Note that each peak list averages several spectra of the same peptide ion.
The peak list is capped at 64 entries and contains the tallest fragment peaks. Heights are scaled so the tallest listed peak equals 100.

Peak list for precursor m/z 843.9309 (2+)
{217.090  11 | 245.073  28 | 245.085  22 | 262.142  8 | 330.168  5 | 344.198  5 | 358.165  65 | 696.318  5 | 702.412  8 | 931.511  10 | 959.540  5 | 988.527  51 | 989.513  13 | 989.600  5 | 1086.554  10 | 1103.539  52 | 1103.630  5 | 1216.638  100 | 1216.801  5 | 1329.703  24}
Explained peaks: y2 = 262.142; y6 = 702.412; y8 = 931.511; y9 = 988.527; y10 = 1103.539; y11 = 1216.638; y12 = 1329.703; b2 = 245.073; b3 = 358.165; y3-NH3 = 344.198; y10-NH3 = 1086.554; a2 = 217.090; a3 = 330.168
Rank 1: DELILDGNDVELVSR
Confidence: almost certain
Mods: none; Chemical formula: C71H119N19O28; Calculated monoisotopic mass: 1685.8472 Da; Share of listed intensity explained: 86%; Backbone bonds with an ion: 8 of 14

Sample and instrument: Taxonomy: Zea mays. Fragmented using CID.